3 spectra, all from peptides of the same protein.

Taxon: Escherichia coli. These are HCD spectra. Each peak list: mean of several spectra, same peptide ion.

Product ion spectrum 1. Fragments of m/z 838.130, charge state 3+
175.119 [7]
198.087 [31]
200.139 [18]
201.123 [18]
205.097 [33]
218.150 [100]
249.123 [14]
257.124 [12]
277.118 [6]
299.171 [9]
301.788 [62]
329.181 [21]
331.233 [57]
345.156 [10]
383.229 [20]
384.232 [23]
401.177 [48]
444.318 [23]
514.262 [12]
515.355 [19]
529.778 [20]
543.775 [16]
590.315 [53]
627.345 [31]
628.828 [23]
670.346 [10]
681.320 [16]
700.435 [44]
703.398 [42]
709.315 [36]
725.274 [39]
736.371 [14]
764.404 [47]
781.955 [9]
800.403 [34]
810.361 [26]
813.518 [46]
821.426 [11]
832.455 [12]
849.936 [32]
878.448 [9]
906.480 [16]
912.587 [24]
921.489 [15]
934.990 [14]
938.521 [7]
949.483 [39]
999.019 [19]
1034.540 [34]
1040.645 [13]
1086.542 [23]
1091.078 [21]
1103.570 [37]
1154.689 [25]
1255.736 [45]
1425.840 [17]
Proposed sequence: REDLLHGGAHK(carb)TNQVLGQALLAK (confidence 99%)
Fragment annotation: 218.150 [y2] | 331.233 [y3] | 401.177 [b3] | 764.404 [b6] | 813.518 [y8] | 1255.736 [y12] | 700.435 [y7] | 949.483 [b9] | 627.345 [b5] | 1154.689 [y11] | 912.587 [y9] | 1086.542 [b10] | 444.318 [y4] | 515.355 [y5] | 201.123 [y2-NH3] | 200.139 [y2-H2O] | 543.775 [b10^2] | 921.489 [a9] | 249.123 [b4-NH3^2] | 1040.645 [y10] | 257.124 [GQA internal] | 514.262 [b4] | 832.455 [parent-NH3^3] | 821.426 [b7] | 299.171 [LGQ internal] | 878.448 [b8]

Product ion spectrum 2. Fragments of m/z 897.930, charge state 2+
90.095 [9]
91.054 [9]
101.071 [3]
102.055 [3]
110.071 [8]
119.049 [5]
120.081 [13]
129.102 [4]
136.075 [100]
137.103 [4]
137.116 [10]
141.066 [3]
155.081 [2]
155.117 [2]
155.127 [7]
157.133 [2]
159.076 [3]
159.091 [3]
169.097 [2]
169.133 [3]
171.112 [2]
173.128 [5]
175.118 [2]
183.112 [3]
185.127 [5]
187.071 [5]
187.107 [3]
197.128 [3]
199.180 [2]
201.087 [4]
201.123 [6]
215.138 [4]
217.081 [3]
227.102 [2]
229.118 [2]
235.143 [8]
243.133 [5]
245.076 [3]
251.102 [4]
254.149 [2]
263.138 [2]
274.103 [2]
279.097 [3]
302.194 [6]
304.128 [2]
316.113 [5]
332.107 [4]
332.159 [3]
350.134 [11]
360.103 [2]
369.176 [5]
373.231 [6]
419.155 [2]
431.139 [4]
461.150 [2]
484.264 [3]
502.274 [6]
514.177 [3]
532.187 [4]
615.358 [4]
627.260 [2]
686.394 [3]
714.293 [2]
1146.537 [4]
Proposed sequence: ADYVSITDDEALEAFK(+8) (confidence 99%)
Fragment annotation: 136.075 [Imm-Y] | 120.081 [Imm-F] | 350.134 [b3] | 137.116 [y1-H2O] | 235.143 [YV-CO internal] | 155.127 [y1] | 373.231 [y3] | 502.274 [y4] | 201.123 [SI internal] | 302.194 [y2] | 187.071 [b2] | 316.113 [DEA internal] | 185.127 [AL internal] | 173.128 [SI-CO internal] | 243.133 [LE internal] | 251.102 [DY-CO internal] | 215.138 [IT internal] | 615.358 [y5] | 332.107 [TDD internal] | 431.139 [DDEA internal] | 201.087 [EA internal] | 1146.537 [y10] | 245.076 [DE internal] | 197.128 [IT-H2O internal] | 102.055 [Imm-E] | 183.112 [SI-H2O internal] | 279.097 [DY internal] | 159.076 [a2] | 686.394 [y6] | 217.081 [TD internal] | 187.107 [VS internal] | 484.264 [y4-H2O] | 461.150 [TDDE internal] | 360.103 [DDE internal] | 263.138 [YV internal] | 169.097 [VS-H2O internal] | 157.133 [AL-CO internal]

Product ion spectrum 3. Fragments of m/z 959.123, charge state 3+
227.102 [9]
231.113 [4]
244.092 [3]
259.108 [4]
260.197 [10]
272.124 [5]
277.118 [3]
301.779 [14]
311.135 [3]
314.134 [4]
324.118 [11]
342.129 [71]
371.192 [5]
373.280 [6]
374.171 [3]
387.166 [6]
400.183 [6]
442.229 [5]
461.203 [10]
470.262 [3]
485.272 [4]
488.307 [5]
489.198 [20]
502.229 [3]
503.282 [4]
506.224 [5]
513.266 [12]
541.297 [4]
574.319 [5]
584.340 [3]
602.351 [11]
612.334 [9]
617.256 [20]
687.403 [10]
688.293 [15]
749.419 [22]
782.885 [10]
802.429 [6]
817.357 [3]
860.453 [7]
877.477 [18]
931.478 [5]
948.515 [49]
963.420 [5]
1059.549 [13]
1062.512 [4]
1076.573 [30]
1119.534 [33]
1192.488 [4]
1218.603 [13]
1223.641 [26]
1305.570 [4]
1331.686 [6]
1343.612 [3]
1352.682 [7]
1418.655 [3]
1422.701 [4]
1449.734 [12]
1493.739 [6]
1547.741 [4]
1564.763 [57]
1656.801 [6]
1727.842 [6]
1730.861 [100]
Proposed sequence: QLEEAFVS(ph)AQKDPEFQAQFNDLLK (confidence 98%)
Fragment annotation: 342.129 [DPE internal] | 1564.763 [y13] | 948.515 [y8] | 1076.573 [y9] | 1223.641 [y10] | 749.419 [y6] | 489.198 [DPEF internal] | 877.477 [y7] | 1059.549 [y9-NH3] | 1449.734 [y12] | 602.351 [y5] | 324.118 [DPE-H2O internal] | 260.197 [y2] | 782.885 [y13^2] | 1352.682 [y11] | 860.453 [y7-NH3] | 373.280 [y3] | 371.192 [b3] | 488.307 [y4] | 1547.741 [y13-NH3] | 374.171 [PEF internal] | 502.229 [PEFQ internal] | 584.340 [y5-H2O]

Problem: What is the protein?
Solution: Tryptophan synthase beta chain (trpB, P0A879).

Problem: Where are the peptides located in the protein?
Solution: QLEEAFVSAQKDPEFQAQFNDLLK (27-50), REDLLHGGAHKTNQVLGQALLAK (77-99), ADYVSITDDEALEAFK (322-337).

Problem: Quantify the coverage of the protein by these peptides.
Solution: They cover 16% of the protein, 63 of its 397 residues.